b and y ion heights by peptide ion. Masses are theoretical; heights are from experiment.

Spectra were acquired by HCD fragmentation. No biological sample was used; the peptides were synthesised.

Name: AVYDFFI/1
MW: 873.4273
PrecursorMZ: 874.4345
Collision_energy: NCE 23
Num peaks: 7
171.113 120 b2+
279.170 110 y2+
426.239 120 y3+
449.203 539 b4+
596.271 859 b5+
704.329 150 y5+
743.340 999 b6+

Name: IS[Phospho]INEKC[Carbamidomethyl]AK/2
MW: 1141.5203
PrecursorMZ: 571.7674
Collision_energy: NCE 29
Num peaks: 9
147.113 270 y1+
218.150 280 y2+
375.184 290 y6++
378.181 330 y3+
431.726 140 y7++
506.276 330 y4+
635.318 320 y5+
749.361 999 y6+
862.445 130 y7+

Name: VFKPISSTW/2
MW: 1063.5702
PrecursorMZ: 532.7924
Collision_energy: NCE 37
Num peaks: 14
205.097 999 y1+
247.144 130 b2+
306.145 370 y2+
393.177 20 y3+
472.292 60 b4+
480.209 20 y4+
585.376 50 b5+
593.293 10 y5+
672.408 40 b6+
690.346 240 y6+
759.440 70 b7+
818.441 320 y7+
860.488 60 b8+
965.509 100 y8+

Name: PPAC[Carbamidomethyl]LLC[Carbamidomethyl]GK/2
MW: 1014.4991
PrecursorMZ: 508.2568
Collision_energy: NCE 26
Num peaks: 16
147.113 50 y1+
195.113 30 b2+
204.134 110 y2+
266.150 30 b3+
364.165 110 y3+
426.181 30 b4+
459.730 999 y8++
477.249 60 y4+
539.265 60 b5+
590.333 40 y5+
652.349 120 b6+
750.364 90 y6+
812.379 90 b7+
821.401 140 y7+
869.401 50 b8+
918.454 460 y8+

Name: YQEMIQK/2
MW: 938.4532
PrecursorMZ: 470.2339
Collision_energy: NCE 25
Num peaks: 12
147.113 100 y1+
275.171 110 y2+
292.129 370 b2+
388.255 80 y3+
388.702 60 y6++
421.172 80 b3+
519.296 140 y4+
552.212 50 b4+
648.339 999 y5+
665.296 30 b5+
776.397 290 y6+
793.355 20 b6+

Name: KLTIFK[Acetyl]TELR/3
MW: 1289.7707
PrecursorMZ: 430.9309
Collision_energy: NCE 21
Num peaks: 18
175.119 30 y1+
242.186 20 b2+
259.650 100 y4++
288.203 120 y2+
343.234 30 b3+
344.703 130 y5++
387.250 120 b6++
417.246 260 y3+
418.237 190 y6++
437.773 50 b7++
456.318 210 b4+
474.779 20 y7++
518.293 999 y4+
603.386 120 b5+
688.399 180 y5+
773.492 80 b6+
835.467 20 y6+
874.540 10 b7+

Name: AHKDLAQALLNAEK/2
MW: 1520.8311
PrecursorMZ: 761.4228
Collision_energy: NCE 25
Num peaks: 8
209.103 999 b2+
337.198 250 b3+
565.309 250 b5+
657.375 749 y12++
725.904 250 y13++
957.536 500 y9+
1185.647 500 y11+
1313.742 500 y12+

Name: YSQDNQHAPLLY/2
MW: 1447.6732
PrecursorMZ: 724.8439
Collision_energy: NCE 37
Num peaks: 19
182.081 999 y1+
251.103 360 b2+
295.165 699 y2+
379.161 60 b3+
408.249 10 y3+
437.178 270 b7++
472.696 220 b8++
494.188 90 b4+
505.302 190 y4+
521.223 80 b9++
576.339 40 y5+
577.765 10 b10++
608.231 160 b5+
713.398 60 y6+
736.290 250 b6+
873.349 460 b7+
944.386 809 b8+
1041.438 100 b9+
1154.522 210 b10+

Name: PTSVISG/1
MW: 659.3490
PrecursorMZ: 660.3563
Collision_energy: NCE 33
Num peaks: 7
163.071 30 y2+
199.108 250 b2+
276.155 80 y3+
286.140 490 b3+
385.208 999 b4+
498.292 190 b5+
585.324 50 b6+

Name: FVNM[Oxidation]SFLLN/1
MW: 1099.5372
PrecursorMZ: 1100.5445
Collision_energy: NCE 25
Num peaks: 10
361.187 120 b3+
506.297 40 y4+
508.222 260 b4+
593.329 50 y5+
595.254 220 b5+
740.365 50 y6+
742.323 549 b6+
854.408 230 y7+
855.407 999 b7+
968.491 919 b8+